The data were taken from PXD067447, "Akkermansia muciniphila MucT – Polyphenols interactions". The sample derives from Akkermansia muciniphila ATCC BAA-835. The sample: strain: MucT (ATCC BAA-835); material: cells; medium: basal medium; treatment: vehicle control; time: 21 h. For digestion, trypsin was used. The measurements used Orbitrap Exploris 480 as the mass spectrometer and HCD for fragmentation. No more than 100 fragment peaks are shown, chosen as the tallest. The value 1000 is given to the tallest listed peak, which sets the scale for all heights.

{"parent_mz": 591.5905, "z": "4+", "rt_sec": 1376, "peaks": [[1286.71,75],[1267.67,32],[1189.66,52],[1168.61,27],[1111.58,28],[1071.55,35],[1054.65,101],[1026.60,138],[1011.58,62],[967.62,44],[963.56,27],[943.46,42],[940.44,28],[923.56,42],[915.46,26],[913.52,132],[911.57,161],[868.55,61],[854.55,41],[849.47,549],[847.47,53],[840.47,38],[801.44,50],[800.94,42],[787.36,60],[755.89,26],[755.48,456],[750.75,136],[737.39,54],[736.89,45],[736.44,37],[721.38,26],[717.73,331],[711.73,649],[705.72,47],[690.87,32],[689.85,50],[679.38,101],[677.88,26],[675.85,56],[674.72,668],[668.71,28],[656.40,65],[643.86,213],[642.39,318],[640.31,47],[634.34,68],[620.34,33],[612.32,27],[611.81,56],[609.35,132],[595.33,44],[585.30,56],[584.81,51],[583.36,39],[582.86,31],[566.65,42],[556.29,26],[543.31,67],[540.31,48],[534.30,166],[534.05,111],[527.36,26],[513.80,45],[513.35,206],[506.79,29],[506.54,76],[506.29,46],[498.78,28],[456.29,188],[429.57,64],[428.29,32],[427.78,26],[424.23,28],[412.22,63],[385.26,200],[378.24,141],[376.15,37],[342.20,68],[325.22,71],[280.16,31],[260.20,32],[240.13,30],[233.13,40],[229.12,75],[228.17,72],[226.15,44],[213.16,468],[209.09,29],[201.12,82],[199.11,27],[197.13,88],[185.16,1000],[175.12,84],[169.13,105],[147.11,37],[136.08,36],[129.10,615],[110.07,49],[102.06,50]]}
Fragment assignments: y1 at 175.12; y3 at 385.26; y4 at 513.35; y5 at 642.39; y6 at 755.48; y6(2+) at 378.24; y7 at 854.55; y7(2+) at 427.78; y8 at 911.57; y8(2+) at 456.29; y9 at 1026.60; y9(2+) at 513.80; y10 at 1189.66; y10(2+) at 595.33; y11 at 1286.71; y11(2+) at 643.86; y11(3+) at 429.57; y12(2+) at 679.38; y13(2+) at 736.89; y14(2+) at 800.94; y14(3+) at 534.30; y15(2+) at 849.47; y15(3+) at 566.65; y16(2+) at 913.52; y16(3+) at 609.35; y18(2+) at 1011.58; y18(3+) at 674.72; y18(4+) at 506.29; y19(3+) at 717.73; y20(3+) at 750.75; b2 at 213.16; b3 at 342.20; y15-18(2+) at 840.47; a2 at 185.16; int(PV-28) at 169.13; int(PV) at 197.13; int(VE-28) at 201.12; int(KP) at 226.15; int(VK) at 228.17; int(VE) at 229.12; int(PVK) at 325.22; int(PYD) at 376.15; int(PKDA) at 412.22; E immonium at 102.06; Y immonium at 136.08; y13(2+) isotope at 737.39; y14(2+) isotope at 801.44
Peptide call: LVEPVKPKDAPYDGVLEKPLR, probability 99%
Mods: none
Elemental formula: C109H179N27O31
Share of listed intensity explained: 68%
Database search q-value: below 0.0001
Organism: Akkermansia muciniphila
Neutral mass: 2362.333 Da